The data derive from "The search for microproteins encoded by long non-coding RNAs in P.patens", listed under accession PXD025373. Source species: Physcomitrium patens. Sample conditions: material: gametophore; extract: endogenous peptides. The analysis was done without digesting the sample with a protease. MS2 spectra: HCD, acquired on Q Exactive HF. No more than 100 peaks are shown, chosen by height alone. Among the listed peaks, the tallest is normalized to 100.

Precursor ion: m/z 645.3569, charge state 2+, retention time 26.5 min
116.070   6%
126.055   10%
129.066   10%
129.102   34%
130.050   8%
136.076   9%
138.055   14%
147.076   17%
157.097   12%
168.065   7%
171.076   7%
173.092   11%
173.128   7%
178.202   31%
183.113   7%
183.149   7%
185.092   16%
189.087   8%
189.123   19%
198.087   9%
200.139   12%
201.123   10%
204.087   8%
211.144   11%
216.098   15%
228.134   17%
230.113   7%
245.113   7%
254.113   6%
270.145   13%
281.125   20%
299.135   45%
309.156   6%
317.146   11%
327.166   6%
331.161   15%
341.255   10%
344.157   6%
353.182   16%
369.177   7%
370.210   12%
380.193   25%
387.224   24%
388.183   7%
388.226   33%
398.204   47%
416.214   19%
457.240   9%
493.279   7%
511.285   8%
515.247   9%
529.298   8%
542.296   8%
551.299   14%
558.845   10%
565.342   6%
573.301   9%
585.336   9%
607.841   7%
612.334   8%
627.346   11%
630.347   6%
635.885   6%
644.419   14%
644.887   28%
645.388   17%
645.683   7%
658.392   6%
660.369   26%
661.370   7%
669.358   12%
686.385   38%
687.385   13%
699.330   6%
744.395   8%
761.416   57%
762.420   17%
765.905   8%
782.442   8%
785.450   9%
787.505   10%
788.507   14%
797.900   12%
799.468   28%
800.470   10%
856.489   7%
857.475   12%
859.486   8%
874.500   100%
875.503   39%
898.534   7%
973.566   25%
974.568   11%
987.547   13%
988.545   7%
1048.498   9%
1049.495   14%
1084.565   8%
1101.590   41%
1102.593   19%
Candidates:
  GASTVLTKTQNIG (0.99)
Monoisotopic mass: 1288.6987 Da
Precursor error: +0.4 ppm
Intensity explained: 50%
Cleavages seen: 10 of 12
Neutral mass: 1288.699 Da
Labelled peaks: 874.500 (y8) | 761.416 (y7) | 398.204 (b5-H2O) | 299.135 (b4-H2O) | 1101.590 (b11) | 875.503 (y8 iso1) | 660.369 (y6) | 973.566 (y9) | 1102.593 (b11 iso1) | 416.214 (b5) | 189.123 (y2) | 762.420 (y7 iso1) | 228.134 (int NI) | 216.098 (b3) | 551.299 (b11 2+) | 987.547 (b10) | 857.475 (y8-NH3) | 200.139 (int NI-CO) | 974.568 (y9 iso1) | 317.146 (b4) | 201.123 (int TV) | 129.066 (b2) | 457.240 (int TQNI) | 198.087 (b3-H2O) | 515.247 (y5-NH3) | 859.486 (b9) | 1084.565 (b11-NH3) | 511.285 (b6-H2O) | 529.298 (b6) | 542.296 (b11-H2O 2+) | 744.395 (y7-NH3) | 612.334 (b7-H2O) | 189.087 (int ST) | 661.370 (y6 iso1) | 171.076 (int ST-H2O) | 607.841 (b12 2+) | 988.545 (b10 iso1) | 230.113 (int TQ) | 856.489 (y8-H2O) | 173.128 (int TV-CO) | 183.113 (int TV-H2O) | 630.347 (b7) | 344.157 (int TQN)
Another precursor seems to contribute: SPAPPSPPTSEPSPSPSPSQ, charge 3, m/z 644.31; its peaks: 147.076 (y1) | 185.092 (b2) | 331.161 (y3) | 353.182 (b4) | 699.330 (y7) | 1048.498 (b11)